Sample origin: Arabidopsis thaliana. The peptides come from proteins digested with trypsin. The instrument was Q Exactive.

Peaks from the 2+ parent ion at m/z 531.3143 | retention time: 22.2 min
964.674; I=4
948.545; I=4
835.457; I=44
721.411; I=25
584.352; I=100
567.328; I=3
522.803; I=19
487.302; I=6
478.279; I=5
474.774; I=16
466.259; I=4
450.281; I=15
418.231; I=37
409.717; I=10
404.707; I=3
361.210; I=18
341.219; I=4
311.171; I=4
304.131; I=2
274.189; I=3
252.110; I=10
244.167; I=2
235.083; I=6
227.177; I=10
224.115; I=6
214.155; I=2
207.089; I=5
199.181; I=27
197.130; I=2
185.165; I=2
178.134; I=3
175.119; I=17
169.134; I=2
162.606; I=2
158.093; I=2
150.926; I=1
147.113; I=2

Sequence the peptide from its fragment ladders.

The precursor sits at m/z 531.3143 with charge 2+, so the neutral mass is 1060.614 Da.

y ions read from the C-terminal end; the starting point is water plus a proton (19.018):
y1 175.119: +156.101 = R
y2 274.189: +99.070 = V
y4 487.302: +213.113 = tentatively G + R, or N + V, order unknown
y5 584.352: +97.050 = P
y6 721.411: +137.059 = H
y7 835.457: +114.046 = N
y8 948.545: +113.088 = L/I
Between the last y ion and the whole peptide (MH+): 113.08 = L/I

b ladder, read from the N-terminal end, beginning with a proton (1.007):
b2 227.177: +226.170 = perhaps L/I + L/I
b3 341.219: +114.042 = N
b4 478.279: +137.060 = H

Result: LLNHP<213.113>VR, incomplete where a mass is shown. Read L as L or I.

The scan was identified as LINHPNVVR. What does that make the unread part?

NV accounts for the 213.113 gap (calc. 213.111).
The peptide's calculated mass is 1060.614 Da.

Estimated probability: 0.99
Assigned peaks: 158.093 is y1-NH3, 175.119 is y1, 199.181 is a2, 224.115 is NH-CO internal, 227.177 is b2, 252.110 is NH internal, 274.189 is y2, 311.171 is PNV internal, 341.219 is b3, 361.210 is y6++, 409.717 is y7-NH3++, 418.231 is y7++, 450.281 is a4, 466.259 is y8-NH3++, 474.774 is y8++, 478.279 is b4, 487.302 is y4, 522.803 is precursor-NH3++, 567.328 is y5-NH3, 584.352 is y5, 721.411 is y6, 835.457 is y7, 948.545 is y8